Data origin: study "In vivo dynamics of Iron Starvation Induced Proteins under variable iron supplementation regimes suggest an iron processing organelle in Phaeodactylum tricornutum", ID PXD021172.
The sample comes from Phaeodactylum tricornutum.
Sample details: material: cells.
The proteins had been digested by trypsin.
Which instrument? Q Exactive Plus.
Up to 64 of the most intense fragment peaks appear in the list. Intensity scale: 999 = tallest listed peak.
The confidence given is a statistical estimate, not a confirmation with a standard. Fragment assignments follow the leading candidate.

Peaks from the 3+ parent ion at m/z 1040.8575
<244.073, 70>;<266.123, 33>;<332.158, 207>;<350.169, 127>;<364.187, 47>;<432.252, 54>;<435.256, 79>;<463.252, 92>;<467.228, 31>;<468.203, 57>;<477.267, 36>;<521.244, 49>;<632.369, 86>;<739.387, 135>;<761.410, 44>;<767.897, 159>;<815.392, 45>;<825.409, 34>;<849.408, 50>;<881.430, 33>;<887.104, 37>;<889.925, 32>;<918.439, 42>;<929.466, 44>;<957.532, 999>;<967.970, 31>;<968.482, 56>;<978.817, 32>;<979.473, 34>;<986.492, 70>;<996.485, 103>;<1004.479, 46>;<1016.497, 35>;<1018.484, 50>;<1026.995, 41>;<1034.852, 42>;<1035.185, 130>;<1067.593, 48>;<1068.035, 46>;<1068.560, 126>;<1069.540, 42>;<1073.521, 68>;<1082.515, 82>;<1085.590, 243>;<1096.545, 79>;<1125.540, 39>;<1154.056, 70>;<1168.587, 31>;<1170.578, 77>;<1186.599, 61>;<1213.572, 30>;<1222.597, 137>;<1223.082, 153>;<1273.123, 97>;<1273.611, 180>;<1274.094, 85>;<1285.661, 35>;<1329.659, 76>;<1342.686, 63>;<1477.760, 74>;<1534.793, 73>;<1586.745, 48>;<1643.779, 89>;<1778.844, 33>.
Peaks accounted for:
y4	432.252
y6 +TV	632.369
y7 +E	761.410
y9 +PV	957.532
y10 +Q	1085.590
y13 +PTH[Carbamidomethyl]	1477.760
y13(2+)	739.387
y14 +G	1534.793
y14(2+)	767.897
y15(2+) +D	825.409
y16 +E	1778.844
y16(2+)	889.925
y17(2+) +G	918.439
y18(2+) +V	967.970
y19(2+) +G	996.485
y21(2+) +SI	1096.545
y22(2+) +D	1154.056
y23(2+) +H	1222.597
y24(2+) +T	1273.123
y25(2+) +L	1329.659
y27(3+) +YI	978.817
b3 +VSY	350.169
b4 +I	463.252
b8	929.466
b9 +S	1016.497
b11 +IG	1186.599
b12 +V	1285.661
b13 +G	1342.686
b15 +ED	1586.745
b16 +G	1643.779
b19(2+) +PTH[Carbamidomethyl]	1018.484
b20(2+) +Q	1082.515
y10-NH3	1068.560
y16-NH3(2+)	881.430
y23-H2O(2+)	1213.572
b3-H2O	332.158
b11-H2O	1168.587
a4	435.256
prec-H2O(3+)	1034.852
prec-NH3(3+)	1035.185
int(SYI)	364.187
int(SYIL)	477.267
int(PTH[Carbamidomethyl]Q)	521.244
Match: VSYILTHDSIGVGEDGPTH[Carbamidomethyl]QPVETVSGLR
Chance of being right: 0.70
Observed mass: 3119.551 Da